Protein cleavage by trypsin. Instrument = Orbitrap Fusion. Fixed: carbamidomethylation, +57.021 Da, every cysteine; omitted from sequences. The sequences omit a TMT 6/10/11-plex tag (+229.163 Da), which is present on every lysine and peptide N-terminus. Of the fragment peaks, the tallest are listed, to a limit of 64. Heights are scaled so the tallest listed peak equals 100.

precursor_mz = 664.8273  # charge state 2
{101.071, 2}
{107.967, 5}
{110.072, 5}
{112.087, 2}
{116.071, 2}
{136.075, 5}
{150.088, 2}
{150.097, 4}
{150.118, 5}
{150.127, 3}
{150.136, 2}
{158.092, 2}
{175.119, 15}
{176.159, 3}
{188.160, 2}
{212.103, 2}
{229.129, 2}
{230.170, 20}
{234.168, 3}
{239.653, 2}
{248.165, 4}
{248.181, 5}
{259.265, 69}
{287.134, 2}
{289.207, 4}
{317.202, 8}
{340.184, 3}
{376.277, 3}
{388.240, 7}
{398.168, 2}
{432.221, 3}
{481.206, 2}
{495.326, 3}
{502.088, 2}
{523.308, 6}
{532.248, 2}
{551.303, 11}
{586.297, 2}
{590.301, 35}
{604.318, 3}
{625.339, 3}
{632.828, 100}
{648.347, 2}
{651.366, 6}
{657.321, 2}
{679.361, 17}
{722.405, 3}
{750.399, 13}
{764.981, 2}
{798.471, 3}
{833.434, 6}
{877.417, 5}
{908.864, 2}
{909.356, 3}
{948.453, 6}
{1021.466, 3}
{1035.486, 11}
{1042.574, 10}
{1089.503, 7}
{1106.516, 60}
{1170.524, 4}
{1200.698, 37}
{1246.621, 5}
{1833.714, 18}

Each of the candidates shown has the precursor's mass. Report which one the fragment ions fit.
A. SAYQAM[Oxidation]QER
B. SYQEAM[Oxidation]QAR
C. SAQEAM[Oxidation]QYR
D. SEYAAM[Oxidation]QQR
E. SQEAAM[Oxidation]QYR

Answer: A
Totals of matched b and y ions: 7 for A, 2 for B, 3 for C, 2 for D and 2 for E.

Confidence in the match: very high, 99%
Fragment annotation: 175.119 (y1); 432.221 (y3); 317.202 (b1); 388.240 (b2); 551.303 (b3); 679.361 (b4); 750.399 (b5); 158.092 (y1-NH3); 287.134 (y2-NH3); 586.297 (y5-CH4SO); 877.417 (y7-CH4SO); 948.453 (y8-CH4SO); 833.434 (b6-CH4SO); 289.207 (a1); 523.308 (a3); 651.366 (a4); 722.405 (a5); 632.828 (precursor-CH4SO^2); 101.071 (Q immonium); 112.087 (R-NH3 immonium); 136.075 (Y immonium); 230.170 (cleaved tag)